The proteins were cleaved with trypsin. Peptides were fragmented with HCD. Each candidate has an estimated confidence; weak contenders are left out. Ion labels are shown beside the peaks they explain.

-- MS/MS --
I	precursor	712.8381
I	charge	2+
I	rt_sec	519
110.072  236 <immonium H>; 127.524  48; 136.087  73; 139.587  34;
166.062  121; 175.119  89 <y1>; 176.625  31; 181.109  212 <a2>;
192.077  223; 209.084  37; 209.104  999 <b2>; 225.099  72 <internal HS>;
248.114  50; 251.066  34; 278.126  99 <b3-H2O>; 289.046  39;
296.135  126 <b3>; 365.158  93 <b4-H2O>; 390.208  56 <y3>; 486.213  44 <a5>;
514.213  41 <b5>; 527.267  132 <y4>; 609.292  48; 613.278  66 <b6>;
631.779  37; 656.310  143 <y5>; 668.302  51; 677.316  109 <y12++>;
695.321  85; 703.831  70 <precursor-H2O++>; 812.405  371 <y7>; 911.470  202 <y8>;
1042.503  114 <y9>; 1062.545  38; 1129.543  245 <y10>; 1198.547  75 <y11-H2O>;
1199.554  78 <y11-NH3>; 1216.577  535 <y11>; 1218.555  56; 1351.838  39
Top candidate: AHSSMVGVEHSQR [99%]
Molecular formula: C57H93N21O20S; Calculated monoisotopic mass: 1423.6626 Da; Cleavages seen: 10 of 12; Neutral mass: 1423.662 Da; Order not shown by the fragments: G7-V8, S11-Q12